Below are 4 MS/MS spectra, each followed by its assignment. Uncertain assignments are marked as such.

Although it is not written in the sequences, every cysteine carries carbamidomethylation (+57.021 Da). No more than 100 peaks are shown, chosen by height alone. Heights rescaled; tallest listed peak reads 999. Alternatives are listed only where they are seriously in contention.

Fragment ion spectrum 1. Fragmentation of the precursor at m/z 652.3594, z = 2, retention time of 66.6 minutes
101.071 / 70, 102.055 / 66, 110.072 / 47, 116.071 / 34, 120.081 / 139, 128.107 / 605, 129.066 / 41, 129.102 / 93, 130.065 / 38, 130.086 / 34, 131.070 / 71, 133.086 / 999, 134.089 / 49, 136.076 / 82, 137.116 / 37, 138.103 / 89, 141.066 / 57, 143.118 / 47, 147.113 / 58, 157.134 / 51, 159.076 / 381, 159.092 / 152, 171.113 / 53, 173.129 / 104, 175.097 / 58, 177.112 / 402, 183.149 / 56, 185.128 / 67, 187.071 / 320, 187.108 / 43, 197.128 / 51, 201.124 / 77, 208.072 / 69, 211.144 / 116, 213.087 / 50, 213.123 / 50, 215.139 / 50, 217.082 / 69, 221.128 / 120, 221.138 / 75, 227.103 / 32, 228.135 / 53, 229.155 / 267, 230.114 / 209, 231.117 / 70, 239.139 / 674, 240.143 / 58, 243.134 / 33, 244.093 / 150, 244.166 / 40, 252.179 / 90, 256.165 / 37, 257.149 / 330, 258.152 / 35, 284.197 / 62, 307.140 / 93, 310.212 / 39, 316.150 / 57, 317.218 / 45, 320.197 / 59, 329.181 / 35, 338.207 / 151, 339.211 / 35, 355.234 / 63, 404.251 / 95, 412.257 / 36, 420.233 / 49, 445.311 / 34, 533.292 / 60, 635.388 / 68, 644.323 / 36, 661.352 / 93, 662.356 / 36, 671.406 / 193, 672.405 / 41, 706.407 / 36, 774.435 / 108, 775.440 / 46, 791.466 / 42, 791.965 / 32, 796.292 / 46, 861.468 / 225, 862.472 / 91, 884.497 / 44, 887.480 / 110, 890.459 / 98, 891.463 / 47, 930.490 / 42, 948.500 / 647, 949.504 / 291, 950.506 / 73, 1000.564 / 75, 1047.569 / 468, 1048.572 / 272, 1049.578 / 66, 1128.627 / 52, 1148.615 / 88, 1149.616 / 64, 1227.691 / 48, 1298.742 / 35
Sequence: [+42.0106]-LTVSSLQESGLK
Reliability: 0.99
Lower-ranked matches: -
Mass error: +0.9 ppm | Backbone bonds with an ion: 10 of 11
Assigned peaks: 147.11 = y1 | 317.22 = y3 | 404.25 = y4 | 533.29 = y5 | 661.35 = y6 | 774.44 = y7 | 861.47 = y8 | 948.50 = y9 | 1047.57 = y10 | 1148.62 = y11 | 257.15 = b2 | 129.10 = y1-H2O | 130.09 = y1-NH3 | 644.32 = y6-NH3 | 930.49 = y9-H2O | 239.14 = b2-H2O | 338.21 = b3-H2O | 128.11 = a1 | 229.16 = a2 | 329.18 = internal-SLQ | 101.07 = imm Q | 102.06 = imm E | 240.14 = b2-H2O M+1 | 258.15 = b2 M+1 | 339.21 = b3-H2O M+1 | 662.36 = y6 M+1 | 775.44 = y7 M+1 | 862.47 = y8 M+1 | 949.50 = y9 M+1 | 950.51 = y9 M+2 | 1048.57 = y10 M+1 | 1049.58 = y10 M+2 | 1149.62 = y11 M+1

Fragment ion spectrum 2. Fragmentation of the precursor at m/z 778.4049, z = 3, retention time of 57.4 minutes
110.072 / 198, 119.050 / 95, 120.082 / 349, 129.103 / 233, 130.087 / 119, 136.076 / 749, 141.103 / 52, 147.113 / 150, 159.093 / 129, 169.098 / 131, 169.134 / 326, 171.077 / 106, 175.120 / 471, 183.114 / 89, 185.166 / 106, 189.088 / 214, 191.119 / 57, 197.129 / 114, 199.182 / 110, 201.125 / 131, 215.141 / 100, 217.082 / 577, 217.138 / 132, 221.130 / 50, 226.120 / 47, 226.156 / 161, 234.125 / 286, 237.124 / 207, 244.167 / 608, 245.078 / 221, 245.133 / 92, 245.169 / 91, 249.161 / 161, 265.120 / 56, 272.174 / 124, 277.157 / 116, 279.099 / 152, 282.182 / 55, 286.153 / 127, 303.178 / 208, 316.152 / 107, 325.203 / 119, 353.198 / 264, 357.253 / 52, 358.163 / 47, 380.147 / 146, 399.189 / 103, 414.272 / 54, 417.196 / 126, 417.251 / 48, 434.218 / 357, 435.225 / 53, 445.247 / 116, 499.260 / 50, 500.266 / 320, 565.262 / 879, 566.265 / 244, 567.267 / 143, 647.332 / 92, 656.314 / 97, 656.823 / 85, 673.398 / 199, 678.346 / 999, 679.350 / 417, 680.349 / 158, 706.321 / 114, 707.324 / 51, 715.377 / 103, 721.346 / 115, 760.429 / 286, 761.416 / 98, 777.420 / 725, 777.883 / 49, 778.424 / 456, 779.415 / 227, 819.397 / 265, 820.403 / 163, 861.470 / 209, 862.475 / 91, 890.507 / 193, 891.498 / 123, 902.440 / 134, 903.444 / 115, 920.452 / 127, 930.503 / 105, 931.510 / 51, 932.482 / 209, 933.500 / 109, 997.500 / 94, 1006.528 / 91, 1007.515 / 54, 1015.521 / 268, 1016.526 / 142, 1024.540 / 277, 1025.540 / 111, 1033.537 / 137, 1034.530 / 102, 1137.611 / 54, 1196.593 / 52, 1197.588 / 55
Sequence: SEVTFSTPALYIYTSGTTGLPK
Reliability: 0.99
Lower-ranked matches: -
Mass error: +3.9 ppm | Backbone bonds with an ion: 14 of 21
Assigned peaks: 147.11 = y1 | 244.17 = y2 | 357.25 = y3 | 414.27 = y4 | 673.40 = y7 | 760.43 = y8 | 861.47 = y9 | 1024.54 = y10 | 1137.61 = y11 | 217.08 = b2 | 316.15 = b3 | 417.20 = b4 | 920.45 = b9 | 1033.54 = b10 | 1196.59 = b11 | 129.10 = y1-H2O | 130.09 = y1-NH3 | 226.16 = y2-H2O | 249.16 = y5-H2O++ | 1006.53 = y10-H2O | 1007.52 = y10-NH3 | 399.19 = b4-H2O | 902.44 = b9-H2O | 1015.52 = b10-H2O | 189.09 = a2 | 282.18 = internal-PAL | 435.23 = internal-VTFS | 445.25 = internal-PALY | 120.08 = imm F | 136.08 = imm Y | 245.17 = y2 M+1 | 862.48 = y9 M+1 | 903.44 = b9-H2O M+1 | 1016.53 = b10-H2O M+1 | 1025.54 = y10 M+1 | 1197.59 = b11 M+1

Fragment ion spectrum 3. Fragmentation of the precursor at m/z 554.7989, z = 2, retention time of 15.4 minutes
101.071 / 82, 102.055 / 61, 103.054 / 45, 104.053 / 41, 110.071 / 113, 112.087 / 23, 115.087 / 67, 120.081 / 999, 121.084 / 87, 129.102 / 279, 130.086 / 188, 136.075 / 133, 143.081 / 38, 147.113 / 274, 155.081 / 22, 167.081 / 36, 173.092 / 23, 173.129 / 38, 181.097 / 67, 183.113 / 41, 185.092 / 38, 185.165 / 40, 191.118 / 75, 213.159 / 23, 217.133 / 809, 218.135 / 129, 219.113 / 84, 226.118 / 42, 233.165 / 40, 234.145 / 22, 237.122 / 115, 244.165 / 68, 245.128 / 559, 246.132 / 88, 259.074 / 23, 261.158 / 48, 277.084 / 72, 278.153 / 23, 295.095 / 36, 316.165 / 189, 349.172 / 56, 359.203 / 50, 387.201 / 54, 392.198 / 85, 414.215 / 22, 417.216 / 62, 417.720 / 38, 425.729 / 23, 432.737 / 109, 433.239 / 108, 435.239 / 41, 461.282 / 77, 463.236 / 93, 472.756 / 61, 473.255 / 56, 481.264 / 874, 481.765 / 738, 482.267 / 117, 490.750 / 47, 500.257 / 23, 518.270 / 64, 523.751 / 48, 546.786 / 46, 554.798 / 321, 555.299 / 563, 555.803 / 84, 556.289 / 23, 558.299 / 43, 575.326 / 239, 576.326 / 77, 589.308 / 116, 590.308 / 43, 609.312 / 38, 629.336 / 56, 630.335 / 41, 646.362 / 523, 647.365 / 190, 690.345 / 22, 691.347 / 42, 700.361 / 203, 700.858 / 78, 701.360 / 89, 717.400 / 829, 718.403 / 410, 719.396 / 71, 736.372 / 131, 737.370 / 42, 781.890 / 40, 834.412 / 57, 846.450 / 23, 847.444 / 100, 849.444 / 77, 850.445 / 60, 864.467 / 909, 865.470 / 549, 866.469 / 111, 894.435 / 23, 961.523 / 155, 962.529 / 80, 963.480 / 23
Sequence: FPFAANSRAK
Reliability: 0.99
Lower-ranked matches: -
Mass error: +0.6 ppm | Backbone bonds with an ion: 7 of 9
Assigned peaks: 147.11 = y1 | 461.28 = y4 | 575.33 = y5 | 646.36 = y6 | 717.40 = y7 | 359.20 = y7++ | 864.47 = y8 | 432.74 = y8++ | 961.52 = y9 | 481.26 = y9++ | 245.13 = b2 | 392.20 = b3 | 463.24 = b4 | 129.10 = y1-H2O | 130.09 = y1-NH3 | 558.30 = y5-NH3 | 629.34 = y6-NH3 | 846.45 = y8-H2O | 847.44 = y8-NH3 | 472.76 = y9-NH3++ | 217.13 = a2 | 435.24 = a4 | 554.80 = p++ | 115.09 = internal-AA-CO | 143.08 = internal-AA | 191.12 = internal-FA-CO | 219.11 = internal-FA | 316.17 = internal-PFA | 387.20 = internal-PFAA | 112.09 = imm R-NH3 | 120.08 = imm F | 121.08 = imm F M+1 | 218.14 = a2 M+1 | 246.13 = b2 M+1 | 433.24 = y8++ M+1 | 473.26 = y9-NH3++ M+1 | 481.77 = y9++ M+1 | 482.27 = y9++ M+2 | 576.33 = y5 M+1 | 630.34 = y6-NH3 M+1 | 647.37 = y6 M+1 | 718.40 = y7 M+1 | 865.47 = y8 M+1 | 866.47 = y8 M+2 | 962.53 = y9 M+1

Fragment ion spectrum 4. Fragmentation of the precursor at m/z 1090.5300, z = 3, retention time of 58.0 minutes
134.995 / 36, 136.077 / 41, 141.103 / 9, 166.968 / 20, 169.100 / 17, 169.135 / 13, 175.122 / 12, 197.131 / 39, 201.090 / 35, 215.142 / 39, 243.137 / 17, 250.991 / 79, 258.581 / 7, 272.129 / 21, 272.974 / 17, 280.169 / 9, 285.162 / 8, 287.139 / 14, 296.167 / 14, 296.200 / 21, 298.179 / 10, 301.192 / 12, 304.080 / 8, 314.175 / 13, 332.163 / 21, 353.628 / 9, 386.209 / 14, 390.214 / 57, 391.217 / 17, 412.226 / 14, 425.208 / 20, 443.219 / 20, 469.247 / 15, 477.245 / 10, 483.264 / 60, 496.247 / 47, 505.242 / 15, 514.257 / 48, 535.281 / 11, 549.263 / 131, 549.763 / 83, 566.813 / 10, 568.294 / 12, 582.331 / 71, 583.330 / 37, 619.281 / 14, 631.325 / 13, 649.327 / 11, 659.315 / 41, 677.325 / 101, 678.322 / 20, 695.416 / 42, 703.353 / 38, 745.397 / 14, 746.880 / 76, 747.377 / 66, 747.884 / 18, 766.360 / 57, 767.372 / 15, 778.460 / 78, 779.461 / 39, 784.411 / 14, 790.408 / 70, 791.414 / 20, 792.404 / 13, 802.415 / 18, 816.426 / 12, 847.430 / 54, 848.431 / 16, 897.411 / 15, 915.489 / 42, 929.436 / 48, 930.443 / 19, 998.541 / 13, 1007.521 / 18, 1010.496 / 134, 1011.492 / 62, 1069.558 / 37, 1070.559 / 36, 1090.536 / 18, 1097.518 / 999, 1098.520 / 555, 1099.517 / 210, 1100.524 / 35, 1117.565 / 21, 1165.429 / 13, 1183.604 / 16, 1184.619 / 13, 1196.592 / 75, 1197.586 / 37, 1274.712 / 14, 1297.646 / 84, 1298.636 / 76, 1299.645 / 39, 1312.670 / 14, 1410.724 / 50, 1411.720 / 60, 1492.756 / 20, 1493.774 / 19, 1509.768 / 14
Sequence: MKETAENYLGHTAKN[+0.9840]AVITVPAYFNDSQR
Reliability: 0.60
Lower-ranked matches: MKETAEN[+0.9840]YLGHTAKNAVITVPAYFNDSQR (confidence 0.20); MKETAENYLGHTAKNAVITVPAYFNDSQR with an M+1 precursor (confidence 0.15)
Assigned peaks for the leading candidate: 175.12 = y1 | 390.21 = y3 | 505.24 = y4 | 619.28 = y5 | 766.36 = y6 | 929.44 = y7 | 1097.52 = y9 | 549.26 = y9++ | 1196.59 = y10 | 1297.65 = y11 | 649.33 = y11++ | 1410.72 = y12 | 1492.76 = y13-NH3 | 746.88 = y13-NH3++ | 141.10 = internal-PA-CO | 169.10 = internal-PA | 169.14 = internal-VP-CO | 197.13 = internal-VP | 201.09 = internal-AE | 215.14 = internal-IT | 280.17 = internal-TVP-H2O | 298.18 = internal-TVP | 301.19 = internal-TAK | 332.16 = internal-PAY | 386.21 = internal-AKN[+0.9840]A | 136.08 = imm Y | 391.22 = y3 M+1 | 549.76 = y9++ M+1 | 747.38 = y13-NH3++ M+1 | 747.88 = y13-NH3++ M+2 | 930.44 = y7 M+1 | 1098.52 = y9 M+1 | 1099.52 = y9 M+2 | 1100.52 = y9 M+3 | 1197.59 = y10 M+1 | 1411.72 = y12 M+1

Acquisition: The sample was sourced from Homo sapiens. The enzyme used for digestion was trypsin. Fragmentation used: HCD.